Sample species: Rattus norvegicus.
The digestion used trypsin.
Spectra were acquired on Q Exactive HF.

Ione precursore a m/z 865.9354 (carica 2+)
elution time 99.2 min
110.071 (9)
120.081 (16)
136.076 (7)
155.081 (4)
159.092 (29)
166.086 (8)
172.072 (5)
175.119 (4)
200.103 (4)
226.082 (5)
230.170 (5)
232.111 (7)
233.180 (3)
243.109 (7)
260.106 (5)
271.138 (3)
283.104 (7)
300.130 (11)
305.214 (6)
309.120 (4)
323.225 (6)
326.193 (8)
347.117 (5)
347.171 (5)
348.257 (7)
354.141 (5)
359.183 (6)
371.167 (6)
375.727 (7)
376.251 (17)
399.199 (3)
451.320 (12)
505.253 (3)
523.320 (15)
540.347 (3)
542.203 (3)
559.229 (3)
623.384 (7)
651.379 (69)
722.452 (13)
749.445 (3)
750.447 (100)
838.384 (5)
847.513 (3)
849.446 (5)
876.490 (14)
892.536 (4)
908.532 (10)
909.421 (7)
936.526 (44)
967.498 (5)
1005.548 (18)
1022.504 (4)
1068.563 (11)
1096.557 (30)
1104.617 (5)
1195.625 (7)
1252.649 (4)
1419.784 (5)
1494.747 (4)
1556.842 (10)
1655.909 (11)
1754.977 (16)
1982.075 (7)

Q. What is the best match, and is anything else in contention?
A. (tmtpro)-AFQVWC(cam)VGNQAF (99%)

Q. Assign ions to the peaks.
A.
166.086 y1
376.251 b1
523.320 b2
651.379 b3
750.447 b4
936.526 b5
1096.557 b6
1195.625 b7
1252.649 b8
1494.747 b10
347.171 y3-H2O
348.257 a1
623.384 a3
722.452 a4
908.532 a5
1068.563 a6
172.072 int. GN
200.103 int. QA
232.111 int. C(cam)V-CO
243.109 int. NQ
260.106 int. C(cam)V
271.138 int. VGN
300.130 int. GNQ
347.117 int. WC(cam)
371.167 int. GNQA
399.199 int. VGNQ
120.081 imm. F
159.092 imm. W
305.214 intact tag